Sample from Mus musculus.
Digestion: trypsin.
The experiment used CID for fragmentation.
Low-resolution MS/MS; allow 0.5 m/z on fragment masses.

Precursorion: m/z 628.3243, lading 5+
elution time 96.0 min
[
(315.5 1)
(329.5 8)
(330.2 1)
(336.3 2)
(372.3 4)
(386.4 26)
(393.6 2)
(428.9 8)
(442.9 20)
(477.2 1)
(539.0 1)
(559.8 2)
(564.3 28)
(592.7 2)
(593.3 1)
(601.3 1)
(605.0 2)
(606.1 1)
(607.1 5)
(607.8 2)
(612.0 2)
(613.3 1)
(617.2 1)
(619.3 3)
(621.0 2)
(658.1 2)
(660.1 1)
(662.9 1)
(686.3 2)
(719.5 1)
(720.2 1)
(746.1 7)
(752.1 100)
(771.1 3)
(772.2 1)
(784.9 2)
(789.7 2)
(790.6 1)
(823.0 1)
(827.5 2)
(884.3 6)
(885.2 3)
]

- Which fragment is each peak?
  336.3 -> y(4)^2; 393.6 -> y(5)^2 +D; 752.1 -> y(18)^3; 789.7 -> y(19)^3 +I; 658.1 -> b(3) +[+229.1629]-HYQ; 329.5 -> b(3)^2; 771.1 -> b(4) +I; 386.4 -> b(4)^2; 442.9 -> b(5)^2 +I; 772.2 -> b(4) iso1

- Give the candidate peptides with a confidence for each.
  [+229.1629]-HYQIIPVEDDGELFHTLDDGHTK[+229.1629]
ID confidence: 99%

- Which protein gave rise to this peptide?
  Growth factor receptor-bound protein 14 (Grb14, Q9JLM9), residues 485 to 507.